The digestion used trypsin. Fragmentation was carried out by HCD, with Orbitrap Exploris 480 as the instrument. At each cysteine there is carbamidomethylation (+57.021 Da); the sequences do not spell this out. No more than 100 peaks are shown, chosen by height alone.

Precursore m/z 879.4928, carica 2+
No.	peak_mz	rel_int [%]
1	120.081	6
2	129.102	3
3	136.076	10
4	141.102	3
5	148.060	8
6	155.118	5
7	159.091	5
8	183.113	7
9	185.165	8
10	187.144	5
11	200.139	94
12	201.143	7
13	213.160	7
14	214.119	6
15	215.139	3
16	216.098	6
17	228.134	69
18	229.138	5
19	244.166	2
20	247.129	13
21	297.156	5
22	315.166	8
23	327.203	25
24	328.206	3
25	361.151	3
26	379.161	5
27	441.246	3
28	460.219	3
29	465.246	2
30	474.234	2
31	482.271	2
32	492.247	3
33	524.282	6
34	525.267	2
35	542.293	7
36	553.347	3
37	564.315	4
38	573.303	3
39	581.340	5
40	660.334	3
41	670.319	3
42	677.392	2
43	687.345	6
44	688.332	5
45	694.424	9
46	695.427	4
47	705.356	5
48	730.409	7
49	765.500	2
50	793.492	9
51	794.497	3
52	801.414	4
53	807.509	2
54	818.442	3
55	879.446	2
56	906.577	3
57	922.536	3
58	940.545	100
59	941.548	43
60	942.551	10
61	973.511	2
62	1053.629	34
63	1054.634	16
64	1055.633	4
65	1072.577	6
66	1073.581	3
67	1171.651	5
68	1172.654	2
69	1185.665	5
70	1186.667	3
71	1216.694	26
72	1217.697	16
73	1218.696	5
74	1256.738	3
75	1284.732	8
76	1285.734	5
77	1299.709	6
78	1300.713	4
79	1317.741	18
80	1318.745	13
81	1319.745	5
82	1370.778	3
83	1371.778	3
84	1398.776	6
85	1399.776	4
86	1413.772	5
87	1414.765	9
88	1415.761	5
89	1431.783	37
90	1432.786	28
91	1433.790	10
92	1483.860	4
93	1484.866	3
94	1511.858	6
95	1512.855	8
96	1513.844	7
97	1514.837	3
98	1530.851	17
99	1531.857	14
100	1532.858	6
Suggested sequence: NIVNTYIPIRDVLVE
Match confidence: high
Modified residues: none; Elemental formula: C80H132N20O24; Monoisotopic mass: 1756.9723 Da; Mass error: -0.7 ppm; Explained intensity: 86%; Backbone bonds with an ion: 11 of 14; Specificity: one end was not made by the enzyme; Residues the ladder does not order: N1-I2, P8-I9, R10-D11
Ions assigned: y(8) = 940.545, a(2) = 200.139, b(2) = 228.134, y(8) 13C = 941.548, y(12) = 1431.783, y(9) = 1053.629, y(12) 13C = 1432.786, y(10) = 1216.694, b(3) = 327.203, y(11) = 1317.741, y(13) = 1530.851, y(10) 13C = 1217.697, y(9) 13C = 1054.634, y(13) 13C = 1531.857, y(2) = 247.129, y(11) 13C = 1318.745, imm Y = 136.076, y(8) 13C2 = 942.551, y(12) 13C2 = 1433.790, internal PIRDVL = 694.424, y(12)-NH3 = 1414.765, y(1) = 148.060, internal VNT = 315.166, y(13)-H2O = 1512.855, internal IV-CO = 185.165, a(2) 13C = 201.143, internal IV = 213.160, b(5) = 542.293, y(6) = 730.409, b(13) = 1511.858, internal NT = 216.098, b(11) = 1299.709, y(13) 13C2 = 1532.858, b(5)-H2O = 524.282, b(12) = 1398.776, b(6)-H2O = 687.345, internal VN = 214.119, b(2) 13C = 229.138, internal PIRDV = 581.340, y(12)-NH3 13C = 1415.761, y(10) 13C2 = 1218.696, b(6) = 705.356, internal VNT-H2O = 297.156, b(6)-NH3 = 688.332, y(11) 13C2 = 1319.745, y(12)-H2O = 1413.772, internal NTY = 379.161, b(7)-NH3 = 801.414, y(9) 13C2 = 1055.633, b(11) 13C = 1300.713, b(12) 13C = 1399.776, a(13) = 1483.860, internal PIRDVL 13C = 695.427, a(13) 13C = 1484.866, b(3) 13C = 328.206, b(4) = 441.246, b(7) = 818.442, y(8)-H2O = 922.536, internal NTY-H2O = 361.151, a(12) = 1370.778, a(12) 13C = 1371.778, internal NTYI = 492.247, internal PIRD = 482.271, b(5)-NH3 = 525.267